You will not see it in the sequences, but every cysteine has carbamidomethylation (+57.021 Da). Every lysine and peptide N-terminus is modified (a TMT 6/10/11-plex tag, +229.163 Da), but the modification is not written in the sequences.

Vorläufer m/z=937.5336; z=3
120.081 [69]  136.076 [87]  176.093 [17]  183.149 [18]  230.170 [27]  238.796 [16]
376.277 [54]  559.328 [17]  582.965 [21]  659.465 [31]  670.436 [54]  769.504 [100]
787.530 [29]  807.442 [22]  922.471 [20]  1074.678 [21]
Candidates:
  VTETFDQLSYLPLSTVQGLLK - 90%
Modifications: only the fixed ones | Mass error: -3.3 ppm | Share of listed intensity explained: 63% | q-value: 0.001 | Protein: Fanconi anemia group I protein isoform X1 (fanci, A0A8M9PUU2) | Precursor neutral mass: 2809.579 Da
Fragment matches:
  136.076 imm Y
  120.081 imm F
  376.277 y1
  659.465 y4
  787.530 y5
  230.170 intact tag
  807.442 b5
  1074.678 y8
  922.471 b6
  559.328 b3

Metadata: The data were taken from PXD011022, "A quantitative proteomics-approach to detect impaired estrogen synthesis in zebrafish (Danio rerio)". Organism(s): Danio rerio. Conditions of this sample: material: testis; time: 21 days exposure. Digest: trypsin. Mass spectrometer used: Q Exactive.